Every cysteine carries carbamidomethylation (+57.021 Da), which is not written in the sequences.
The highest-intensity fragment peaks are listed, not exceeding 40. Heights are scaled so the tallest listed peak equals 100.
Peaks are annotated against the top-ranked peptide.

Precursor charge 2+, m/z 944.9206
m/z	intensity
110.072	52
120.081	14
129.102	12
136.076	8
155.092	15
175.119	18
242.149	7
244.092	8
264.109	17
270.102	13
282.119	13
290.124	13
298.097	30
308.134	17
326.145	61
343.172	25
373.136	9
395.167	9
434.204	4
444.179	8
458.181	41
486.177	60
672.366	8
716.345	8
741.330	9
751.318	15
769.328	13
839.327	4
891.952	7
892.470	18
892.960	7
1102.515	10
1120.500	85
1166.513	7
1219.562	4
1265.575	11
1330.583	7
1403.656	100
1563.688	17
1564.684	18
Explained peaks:
imm. H 110.07
y1 175.12
internal HC-CO 270.10
internal HC 298.10
b3-H2O 308.13
b3 326.15
a4 458.18
b4 486.18
a7 741.33
b7-H2O 751.32
b7 769.33
y6 839.33
y9 1120.50
y10 1219.56
y12 1403.66
y13 1563.69
y13 isotope 1564.68
What it could be:
1. STHCPSVPLACAWSCR 90%
PTMs: only the fixed ones | Intensity explained: 70% | Backbone bonds with an ion: 6 of 15 | Protein: Mediator of RNA polymerase II transcription subunit 16 (MED16, Q9Y2X0) | Location: 27-42 | Order not fixed by the main ion series: S1-H3, P5-S6, P8-A10, C11-C15

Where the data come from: The analysed material came from Homo sapiens. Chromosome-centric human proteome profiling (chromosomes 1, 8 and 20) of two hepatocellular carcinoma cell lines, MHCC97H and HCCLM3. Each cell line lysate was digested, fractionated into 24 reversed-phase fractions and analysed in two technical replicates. Recorded for this sample: run type: fraction series; strain: MHCC97H; material: cells; health: hepatocellular carcinoma; method: Q Exactive, data-dependent LC-MS/MS. Spectra were acquired by HCD fragmentation.